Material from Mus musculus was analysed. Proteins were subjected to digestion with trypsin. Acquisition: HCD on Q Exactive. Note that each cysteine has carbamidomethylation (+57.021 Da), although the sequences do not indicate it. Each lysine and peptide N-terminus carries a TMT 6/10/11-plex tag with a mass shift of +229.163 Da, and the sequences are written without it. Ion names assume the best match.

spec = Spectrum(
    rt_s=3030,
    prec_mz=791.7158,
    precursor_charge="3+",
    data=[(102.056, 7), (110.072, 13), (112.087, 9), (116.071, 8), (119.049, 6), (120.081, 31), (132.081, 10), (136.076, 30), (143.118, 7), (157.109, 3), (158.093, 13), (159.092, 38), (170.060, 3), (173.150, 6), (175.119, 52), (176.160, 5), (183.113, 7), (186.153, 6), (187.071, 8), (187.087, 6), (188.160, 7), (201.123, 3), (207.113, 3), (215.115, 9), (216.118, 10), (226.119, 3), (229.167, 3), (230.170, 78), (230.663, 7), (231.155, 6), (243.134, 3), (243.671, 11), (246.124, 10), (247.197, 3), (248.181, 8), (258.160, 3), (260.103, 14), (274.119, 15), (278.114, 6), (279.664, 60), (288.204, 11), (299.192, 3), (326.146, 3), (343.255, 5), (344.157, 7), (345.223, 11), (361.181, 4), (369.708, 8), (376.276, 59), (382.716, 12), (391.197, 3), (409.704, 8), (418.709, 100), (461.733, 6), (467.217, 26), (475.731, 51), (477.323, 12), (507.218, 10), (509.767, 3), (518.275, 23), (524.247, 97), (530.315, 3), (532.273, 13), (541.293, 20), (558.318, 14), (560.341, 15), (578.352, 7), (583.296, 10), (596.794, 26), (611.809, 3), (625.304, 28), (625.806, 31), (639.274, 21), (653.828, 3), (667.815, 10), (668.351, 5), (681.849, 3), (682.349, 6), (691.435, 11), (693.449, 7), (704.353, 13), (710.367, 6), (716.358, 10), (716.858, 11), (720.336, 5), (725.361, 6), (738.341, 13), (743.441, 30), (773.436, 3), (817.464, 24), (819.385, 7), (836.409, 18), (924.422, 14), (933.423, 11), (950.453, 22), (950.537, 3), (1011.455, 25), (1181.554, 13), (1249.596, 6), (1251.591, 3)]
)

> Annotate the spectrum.
* 175.119 = y1
* 361.181 = y3
* 524.247 = y4
* 639.274 = y5
* 738.341 = y6
* 924.422 = y7
* 1011.455 = y8
* 1181.554 = y10
* 558.318 = b3
* 279.664 = b3^2
* 836.409 = b5
* 418.709 = b5^2
* 950.453 = b6
* 475.731 = b6^2
* 532.273 = b7^2
* 596.794 = b8^2
* 1249.596 = b9
* 625.304 = b9^2
* 681.849 = b10^2
* 725.361 = b11^2
* 157.109 = y1-18
* 158.093 = y1-17
* 344.157 = y3-17
* 507.218 = y4-17
* 720.336 = y6-18
* 541.293 = b3-17
* 704.353 = b4-17
* 819.385 = b5-17
* 409.704 = b5-18^2
* 933.423 = b6-17
* 467.217 = b6-17^2
* 716.358 = b11-18^2
* 183.113 = internal LS-18
* 187.071 = internal EG
* 201.123 = internal LS
* 243.134 = internal LE
* 246.124 = internal SW-28
* 274.119 = internal SW
* 102.056 = imm. E
* 112.087 = imm. R-17
* 136.076 = imm. Y
* 159.092 = imm. W
* 230.170 = intact tag
* 625.806 = b9^2 isotope
* 716.858 = b11-18^2 isotope

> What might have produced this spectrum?
RGDYDNLEGLSWVDYGER
Confidence: secure, 99%

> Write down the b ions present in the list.
b3, b5, b6, b7, b8, b9, b10 and b11.